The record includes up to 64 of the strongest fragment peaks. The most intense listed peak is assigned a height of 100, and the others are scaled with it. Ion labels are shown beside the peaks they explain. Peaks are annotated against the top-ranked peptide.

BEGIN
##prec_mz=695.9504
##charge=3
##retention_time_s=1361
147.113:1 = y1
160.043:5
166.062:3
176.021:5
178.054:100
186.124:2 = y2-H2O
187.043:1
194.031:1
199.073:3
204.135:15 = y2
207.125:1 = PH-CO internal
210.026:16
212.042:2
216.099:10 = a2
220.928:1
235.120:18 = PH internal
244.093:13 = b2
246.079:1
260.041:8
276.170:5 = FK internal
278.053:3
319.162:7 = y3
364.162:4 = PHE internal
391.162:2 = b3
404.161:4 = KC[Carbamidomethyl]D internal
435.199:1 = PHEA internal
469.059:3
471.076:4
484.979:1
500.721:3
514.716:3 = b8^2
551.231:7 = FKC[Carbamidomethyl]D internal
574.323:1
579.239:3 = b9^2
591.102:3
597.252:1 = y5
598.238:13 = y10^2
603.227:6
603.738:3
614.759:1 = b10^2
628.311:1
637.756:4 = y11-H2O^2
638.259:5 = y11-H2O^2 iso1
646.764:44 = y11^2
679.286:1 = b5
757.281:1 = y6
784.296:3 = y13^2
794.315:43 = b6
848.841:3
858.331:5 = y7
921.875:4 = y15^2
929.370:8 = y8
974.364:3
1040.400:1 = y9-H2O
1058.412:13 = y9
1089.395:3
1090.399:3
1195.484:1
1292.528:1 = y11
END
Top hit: [Carbamidomethyl]-GEFKC[Carbamidomethyl]DPHEATC[Carbamidomethyl]YDDGK (about even, 55%) / GE[Carbamidomethyl]FKC[Carbamidomethyl]DPHEATC[Carbamidomethyl]YDDGK (less likely, 15%)
Too few site-determining ions to place the modification firmly.

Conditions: Sample from Homo sapiens. Digestion protease: trypsin. Precursors were fragmented using HCD.